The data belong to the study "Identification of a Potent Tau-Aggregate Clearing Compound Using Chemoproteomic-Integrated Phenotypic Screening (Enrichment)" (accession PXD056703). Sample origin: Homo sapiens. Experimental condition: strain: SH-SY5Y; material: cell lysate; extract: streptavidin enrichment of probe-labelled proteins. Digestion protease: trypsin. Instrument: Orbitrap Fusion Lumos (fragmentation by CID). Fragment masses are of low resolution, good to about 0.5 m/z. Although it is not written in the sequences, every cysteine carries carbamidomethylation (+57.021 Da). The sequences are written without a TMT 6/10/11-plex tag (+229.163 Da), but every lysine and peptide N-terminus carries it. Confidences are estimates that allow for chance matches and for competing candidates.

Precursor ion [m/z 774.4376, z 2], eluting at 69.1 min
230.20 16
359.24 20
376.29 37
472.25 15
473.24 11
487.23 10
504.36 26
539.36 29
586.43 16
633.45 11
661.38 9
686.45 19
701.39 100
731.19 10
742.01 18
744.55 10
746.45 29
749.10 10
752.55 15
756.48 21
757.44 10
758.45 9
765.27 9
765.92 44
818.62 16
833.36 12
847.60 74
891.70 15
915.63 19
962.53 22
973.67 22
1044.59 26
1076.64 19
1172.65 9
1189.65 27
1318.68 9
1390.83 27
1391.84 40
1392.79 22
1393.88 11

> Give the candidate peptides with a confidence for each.
ELNDTLEQK
How sure: secure, 99%

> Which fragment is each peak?
b1 at 359.24; y1 at 376.29; b2 at 472.25; y2 at 504.36; b3 at 586.43; y3 at 633.45; b4 at 701.39; y4 at 746.45; precursor-H2O++ at 765.92; y5 at 847.60; b6 at 915.63; y6 at 962.53; b7 at 1044.59; y7 at 1076.64; b8 at 1172.65; y8 at 1189.65

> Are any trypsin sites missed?
It has none.

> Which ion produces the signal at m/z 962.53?
The annotation at m/z 962.53 is y6, which stands for the last 6 residues (DTLEQK), charge 1+.